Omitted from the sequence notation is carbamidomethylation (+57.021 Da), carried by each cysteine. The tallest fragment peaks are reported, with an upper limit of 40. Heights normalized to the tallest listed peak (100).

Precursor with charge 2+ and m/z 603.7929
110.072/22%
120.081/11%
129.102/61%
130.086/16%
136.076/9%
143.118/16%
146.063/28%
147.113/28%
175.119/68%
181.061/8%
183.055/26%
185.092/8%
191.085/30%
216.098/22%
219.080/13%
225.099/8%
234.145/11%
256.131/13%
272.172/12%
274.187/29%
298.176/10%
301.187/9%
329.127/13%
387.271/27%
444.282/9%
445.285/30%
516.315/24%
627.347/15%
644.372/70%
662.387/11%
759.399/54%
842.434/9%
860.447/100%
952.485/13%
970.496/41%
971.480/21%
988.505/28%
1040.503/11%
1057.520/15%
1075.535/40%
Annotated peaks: 175.119 -> y1, 274.187 -> y2, 387.271 -> y3, 516.315 -> y4, 644.372 -> y5, 759.399 -> y6, 860.447 -> y7, 988.505 -> y8, 1075.535 -> y9, 219.080 -> b2, 627.347 -> y5-NH3, 842.434 -> y7-H2O, 970.496 -> y8-H2O, 971.480 -> y8-NH3, 1057.520 -> y9-H2O, 329.127 -> b3-H2O, 191.085 -> a2, 216.098 -> internal SQ
Matches:
- MSQTDQEIVR: very high
Modified residues: none
Elemental formula: C48H83N15O19S
Theoretical neutral mass: 1205.5710 Da
Precursor mass error: +0.2 ppm
Bond coverage: 9 of 9
Observed mass: 1205.571 Da
Order not shown by the fragments: none

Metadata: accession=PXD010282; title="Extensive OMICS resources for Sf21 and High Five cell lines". The study's record names Spodoptera frugiperda and Trichoplusia ni. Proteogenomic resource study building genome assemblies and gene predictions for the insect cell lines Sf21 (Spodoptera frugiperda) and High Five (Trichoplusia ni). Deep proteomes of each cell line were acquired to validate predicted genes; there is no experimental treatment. Sample details: strain: Sf21; material: cells; extract: tryptic peptides, high pH reversed-phase prefractionated; method: MaxQuant Andromeda peak list, HCD FTMS. The proteins had been digested by trypsin. Processing: isotope clusters collapsed and converted to charge 1; other peaks left as measured.